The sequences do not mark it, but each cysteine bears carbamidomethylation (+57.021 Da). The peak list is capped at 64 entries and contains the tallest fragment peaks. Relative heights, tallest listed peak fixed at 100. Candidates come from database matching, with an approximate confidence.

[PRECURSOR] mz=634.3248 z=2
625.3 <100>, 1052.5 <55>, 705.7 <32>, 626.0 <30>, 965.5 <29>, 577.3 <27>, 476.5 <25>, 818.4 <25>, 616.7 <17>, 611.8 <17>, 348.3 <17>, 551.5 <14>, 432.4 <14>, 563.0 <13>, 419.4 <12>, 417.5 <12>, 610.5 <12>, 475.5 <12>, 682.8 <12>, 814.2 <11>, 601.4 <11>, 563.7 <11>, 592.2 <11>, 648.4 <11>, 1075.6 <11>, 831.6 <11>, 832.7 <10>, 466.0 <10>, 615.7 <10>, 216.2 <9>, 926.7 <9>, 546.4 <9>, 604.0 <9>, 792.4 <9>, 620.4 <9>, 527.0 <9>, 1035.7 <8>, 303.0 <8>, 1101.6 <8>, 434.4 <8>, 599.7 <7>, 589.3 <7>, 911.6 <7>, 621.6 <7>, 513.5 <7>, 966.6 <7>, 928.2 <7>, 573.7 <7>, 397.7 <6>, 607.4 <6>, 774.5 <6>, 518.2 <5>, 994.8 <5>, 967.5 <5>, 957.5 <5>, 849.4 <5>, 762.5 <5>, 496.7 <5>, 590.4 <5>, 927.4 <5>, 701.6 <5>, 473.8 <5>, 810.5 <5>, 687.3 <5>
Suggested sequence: SQSFIQTGPFR, 0.99
Elemental formula: C57H86N16O17
Monoisotopic mass: 1266.6357 Da
Precursor error: -0.5 ppm
Explained intensity: 49%
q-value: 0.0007
Residues the ladder does not order: S1-Q2, P9-R11
Matched peaks:
b_2	216.2
b_3	303.0
y_3	419.4
b_4-H2O	432.4
y_4	476.5
y_9 2+	527.0
b_5-NH3	546.4
y_5	577.3
p-H2O 2+	625.3
y_6-H2O	687.3
y_6	705.7
b_7-H2O	774.5
b_7	792.4
y_7	818.4
b_8	849.4
y_8	965.5
y_8 isotope	966.6
y_9	1052.5
b_10-H2O	1075.6

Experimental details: The sample originates from Serendipita vermifera MAFF 305830. Experimental condition: method: 2D LC-MS/MS, LTQ Orbitrap. Proteins were cut into peptides with trypsin. The fragment scans are low resolution (about ±0.5 m/z).